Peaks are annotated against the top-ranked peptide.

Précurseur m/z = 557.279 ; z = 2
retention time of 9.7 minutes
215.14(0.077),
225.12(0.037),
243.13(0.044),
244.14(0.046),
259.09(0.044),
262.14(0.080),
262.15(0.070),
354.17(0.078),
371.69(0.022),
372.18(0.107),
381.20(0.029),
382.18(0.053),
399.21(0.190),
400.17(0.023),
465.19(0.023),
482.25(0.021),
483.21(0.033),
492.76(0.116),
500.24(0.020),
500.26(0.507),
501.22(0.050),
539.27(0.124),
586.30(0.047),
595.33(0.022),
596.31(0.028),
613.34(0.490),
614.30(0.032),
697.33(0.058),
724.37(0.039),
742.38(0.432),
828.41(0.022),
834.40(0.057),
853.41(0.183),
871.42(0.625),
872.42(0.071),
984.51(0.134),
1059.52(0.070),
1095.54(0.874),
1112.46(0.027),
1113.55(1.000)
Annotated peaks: 215.14 (a2); 225.12 (b2-H2O); 243.13 (b2); 244.14 (y2-H2O); 259.09 (int(EE)); 262.15 (y2); 354.17 (b3-H2O); 371.69 (y6²⁺); 372.18 (b3); 381.20 (y3-H2O); 382.18 (y3-NH3); 399.21 (y3); 482.25 (y4-H2O); 483.21 (b4-H2O); 492.76 (y8²⁺); 500.26 (y4); 501.22 (b4); 595.33 (y5-H2O); 596.31 (y5-NH3); 613.34 (y5); 614.30 (b5); 697.33 (b6-H2O); 724.37 (y6-H2O); 742.38 (y6); 834.40 (b7-H2O); 853.41 (y7-H2O); 871.42 (y7); 984.51 (y8); 1113.55 (parent)
Putative peptide: ELEELTHSR
Estimated probability: 0.99
Close rivals: n/a
Formula: C46H76N14O18
Calculated monoisotopic mass: 1112.5462 Da
Backbone bonds with an ion: 7 of 8
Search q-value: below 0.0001
Protein: Putative substrate-binding protein of aliphatic sulfonate ABC transporter (Amuc_0409, B2UND5)
Organism: Akkermansia muciniphila
Measured neutral mass: 1112.543 Da
Residues whose order the peaks leave open: S8-R9

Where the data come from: The origin of the sample is Akkermansia muciniphila ATCC BAA-835. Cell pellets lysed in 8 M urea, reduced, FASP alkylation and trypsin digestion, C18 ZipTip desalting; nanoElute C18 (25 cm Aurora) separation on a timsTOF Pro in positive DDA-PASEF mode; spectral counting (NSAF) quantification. The sample: strain: ATCC BAA-835; treatment: monoculture; medium: BHI base medium; material: cell pellet; time: 24 h. Proteins were subjected to digestion with trypsin. Run on timsTOF Pro.